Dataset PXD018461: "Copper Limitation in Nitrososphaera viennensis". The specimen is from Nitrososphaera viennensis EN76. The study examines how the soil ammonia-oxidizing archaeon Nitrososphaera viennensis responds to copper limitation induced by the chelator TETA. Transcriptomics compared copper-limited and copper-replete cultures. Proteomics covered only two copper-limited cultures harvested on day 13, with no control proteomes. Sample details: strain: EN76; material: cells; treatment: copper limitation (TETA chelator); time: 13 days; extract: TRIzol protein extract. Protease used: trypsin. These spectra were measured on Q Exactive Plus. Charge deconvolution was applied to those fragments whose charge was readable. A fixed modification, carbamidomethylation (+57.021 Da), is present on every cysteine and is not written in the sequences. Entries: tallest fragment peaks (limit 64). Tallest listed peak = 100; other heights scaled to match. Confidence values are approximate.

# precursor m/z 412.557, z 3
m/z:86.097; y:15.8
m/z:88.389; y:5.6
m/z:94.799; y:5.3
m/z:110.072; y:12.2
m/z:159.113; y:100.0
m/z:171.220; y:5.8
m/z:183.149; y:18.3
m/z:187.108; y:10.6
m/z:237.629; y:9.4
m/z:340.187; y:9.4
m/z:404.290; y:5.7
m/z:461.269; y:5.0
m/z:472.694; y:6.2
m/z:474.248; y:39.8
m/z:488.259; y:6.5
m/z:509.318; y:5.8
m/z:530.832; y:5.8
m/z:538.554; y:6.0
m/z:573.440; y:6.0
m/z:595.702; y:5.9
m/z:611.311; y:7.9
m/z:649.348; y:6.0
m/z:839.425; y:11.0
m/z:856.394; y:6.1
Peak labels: y_4 = 474.248 | y_4²⁺ = 237.629 | y_5 = 611.311 | y_7 = 839.425 | b_2 = 187.108 | a_2 = 159.113 | int. PIE = 340.187 | imm(L/I) = 86.097 | imm(H) = 110.072
Possible identities: {"SVPIEVHPMAR": 0.90}
Modified residues: none
Share of listed intensity explained: 68%
Bonds covered: 4 of 10
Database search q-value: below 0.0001
Taxon: Nitrososphaera viennensis
Order not fixed by the main ion series: S1-V2, P3-I4, E5-V6, P8-R11